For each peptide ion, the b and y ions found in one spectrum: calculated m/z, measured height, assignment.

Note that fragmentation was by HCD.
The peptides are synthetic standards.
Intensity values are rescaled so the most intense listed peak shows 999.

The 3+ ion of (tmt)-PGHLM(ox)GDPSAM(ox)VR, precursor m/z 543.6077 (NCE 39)
175.119 120 y1
261.155 589 b3^2+
274.187 40 y2
317.697 310 b4^2+
338.676 120 y6^2+
384.244 370 b2
391.215 150 b5^2+
419.726 60 b6^2+
421.223 10 y3
477.239 250 b7^2+
492.260 40 y4
521.303 999 b3
525.766 10 b8^2+
569.282 20 b9^2+
579.292 90 y5
604.800 10 b10^2+
634.387 110 b4
676.345 400 y6
848.393 50 y8
953.471 20 b7
995.428 10 y9

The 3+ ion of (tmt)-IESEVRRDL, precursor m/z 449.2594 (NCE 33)
132.102 60 y1
329.703 999 y5^2+
343.254 170 b1
403.230 60 y3
437.741 200 y7^2+
472.297 360 b2
502.262 70 y8^2+
559.331 220 y4
688.371 559 b4

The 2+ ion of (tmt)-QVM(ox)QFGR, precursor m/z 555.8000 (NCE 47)
175.119 490 y1
232.140 130 y2
358.229 999 b1
377.189 70 y6^2+
379.209 120 y3
457.297 539 b2
507.267 120 y4
604.333 70 b3
732.391 30 b4

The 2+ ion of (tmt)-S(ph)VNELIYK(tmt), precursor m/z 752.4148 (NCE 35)
376.276 669 y1
397.169 370 b1
539.339 999 y2
610.280 80 b3
652.423 480 y3
739.323 150 b4
765.507 370 y4
852.407 130 b5
894.550 130 y5
965.491 100 b6
1008.593 230 y6
1107.661 150 y7
1128.554 40 b7

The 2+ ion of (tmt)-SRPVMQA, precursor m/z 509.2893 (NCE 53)
218.114 333 y2
317.202 999 b1
335.216 416 b4^2+
349.154 166 y3
400.736 83 b5^2+
473.303 250 b2
545.275 83 y5
570.356 250 b3
669.424 166 b4
701.376 83 y6

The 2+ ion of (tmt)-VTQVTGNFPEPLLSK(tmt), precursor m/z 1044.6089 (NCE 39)
329.239 490 b1
376.276 390 y1
430.286 310 b2
463.308 679 y2
558.345 829 b3
576.392 450 y3
657.413 500 b4
758.461 260 b5
786.529 999 y5
815.482 170 b6
929.525 539 b7
1012.624 639 y7
1076.594 370 b8
1159.692 130 y8
1302.689 110 b10
1431.804 140 y11

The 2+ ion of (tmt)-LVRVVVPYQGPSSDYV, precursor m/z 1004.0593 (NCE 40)
118.086 16 y1
281.150 491 y2
343.254 753 b1
442.323 459 b2
483.209 16 y4
578.376 410 b8^2+
598.424 737 b3
642.406 639 b9^2+
667.293 164 y6
670.916 622 b10^2+
697.492 360 b4
719.443 49 b11^2+
724.315 82 y7
762.959 98 b12^2+
796.561 917 b5
863.988 180 b14^2+
895.629 999 b6
992.682 33 b7
1155.745 410 b8
1283.804 328 b9
1340.825 311 b10
1726.969 49 b14

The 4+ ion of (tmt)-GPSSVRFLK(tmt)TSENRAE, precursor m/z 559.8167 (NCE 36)
407.243 20 b6^2+
489.242 20 y4
558.308 20 b4
560.319 999 y12^3+
582.315 20 y8^2+
583.342 40 b12^3+
621.356 10 b13^3+
638.857 20 y9^2+
650.692 10 y15^3+
712.391 20 y10^2+

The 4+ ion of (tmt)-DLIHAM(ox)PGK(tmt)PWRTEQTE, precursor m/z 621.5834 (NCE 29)
345.197 125 b1
354.716 999 b4^2+
390.234 749 b5^2+
458.281 250 b2
463.752 624 b6^2+
571.365 624 b3
638.323 125 y14^3+
779.415 999 y11^2+
852.932 125 y12^2+
888.451 125 y13^2+

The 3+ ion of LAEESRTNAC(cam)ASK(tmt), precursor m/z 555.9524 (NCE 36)
185.128 330 b2
314.171 60 b3
376.276 220 y1
463.308 470 y2
534.345 400 y3
568.806 70 y8^2+
612.322 470 y9^2+
676.843 420 y10^2+
694.376 140 y4
741.364 999 y11^2+
776.883 789 y12^2+
972.474 50 b9

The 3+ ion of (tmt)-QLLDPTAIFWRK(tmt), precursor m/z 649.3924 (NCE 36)
120.081 20 immonium F
358.229 150 b1
376.276 90 y1
433.266 10 y4^2+
471.313 100 b2
489.808 10 y5^2+
525.327 10 y6^2+
584.397 80 b3
624.377 999 y8^2+
681.890 40 y9^2+
699.424 619 b4
718.456 10 y3
738.432 50 y10^2+
785.951 20 b11^2+
794.974 140 y11^2+
796.477 10 b5
865.525 30 y4
897.524 60 b6
968.561 80 b7
978.609 20 y5
1049.646 20 y6
1081.646 30 b8
1150.693 10 y7
1228.714 10 b9
1247.746 100 y8
1362.773 30 y9
1475.857 10 y10

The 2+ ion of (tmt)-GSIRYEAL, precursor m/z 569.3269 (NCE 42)
132.102 658 y1
203.139 487 y2
287.192 244 b1
322.208 950 b4^2+
332.182 24 y3
374.224 999 b2
403.740 122 b5^2+
468.261 828 b6^2+
487.308 975 b3
495.245 24 y4
503.780 171 b7^2+
643.409 24 b4
651.346 171 y5
764.430 97 y6
851.462 122 y7
935.515 24 b6

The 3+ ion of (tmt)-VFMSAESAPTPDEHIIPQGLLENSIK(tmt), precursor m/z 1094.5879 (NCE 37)
329.239 280 b1
376.276 480 y1
476.307 140 b2
489.360 140 y2
576.392 180 y3
607.348 220 b3
664.393 70 y10^2+
690.435 220 y4
694.380 160 b4
765.417 210 b5
819.477 250 y5
864.909 999 b14^2+
894.459 350 b6
921.451 210 b15^2+
932.561 170 y6
977.993 100 b16^2+
981.491 430 b7
1045.646 60 y7
1052.528 669 b8
1102.667 250 y8
1230.725 60 y9
1250.629 270 b10
1327.778 879 y10
1440.862 110 y11
1462.708 40 b12
1591.751 130 b13